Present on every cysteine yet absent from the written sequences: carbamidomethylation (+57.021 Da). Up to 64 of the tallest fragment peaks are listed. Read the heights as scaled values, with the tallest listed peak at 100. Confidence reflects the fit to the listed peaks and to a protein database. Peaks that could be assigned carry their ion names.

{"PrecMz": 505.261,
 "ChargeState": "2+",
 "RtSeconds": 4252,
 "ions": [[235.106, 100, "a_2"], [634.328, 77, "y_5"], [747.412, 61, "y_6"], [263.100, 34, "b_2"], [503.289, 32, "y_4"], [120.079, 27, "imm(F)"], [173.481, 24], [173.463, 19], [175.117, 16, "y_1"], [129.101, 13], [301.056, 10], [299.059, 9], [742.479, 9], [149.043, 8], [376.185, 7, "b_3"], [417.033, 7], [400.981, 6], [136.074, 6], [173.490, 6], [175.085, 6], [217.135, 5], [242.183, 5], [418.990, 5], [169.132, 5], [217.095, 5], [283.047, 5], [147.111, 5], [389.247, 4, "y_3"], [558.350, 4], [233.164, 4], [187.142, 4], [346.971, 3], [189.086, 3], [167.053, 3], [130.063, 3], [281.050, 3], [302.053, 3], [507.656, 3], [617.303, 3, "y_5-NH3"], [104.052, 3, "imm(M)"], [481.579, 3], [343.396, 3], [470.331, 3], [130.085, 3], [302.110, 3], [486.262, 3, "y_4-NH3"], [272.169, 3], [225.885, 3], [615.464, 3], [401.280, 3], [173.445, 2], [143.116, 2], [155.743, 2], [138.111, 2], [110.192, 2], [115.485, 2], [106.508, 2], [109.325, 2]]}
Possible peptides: {"DFLMNTIR": "99%"}
Modified residues: none
Formula: C44H72N12O13S
Intensity explained: 61%
Organism: Labeo rohita
Observed mass: 1008.507 Da
Residues the ladder does not order: D1-F2, T6-I7

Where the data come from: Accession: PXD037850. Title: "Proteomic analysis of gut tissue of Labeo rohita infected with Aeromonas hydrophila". The sample was sourced from Labeo rohita. Conditions of this sample: material: intestine tissue; treatment: vehicle (PBS injection); time: 48 hours post infection. The digestion used trypsin. Spectra were acquired by HCD fragmentation; the instrument was Orbitrap Fusion.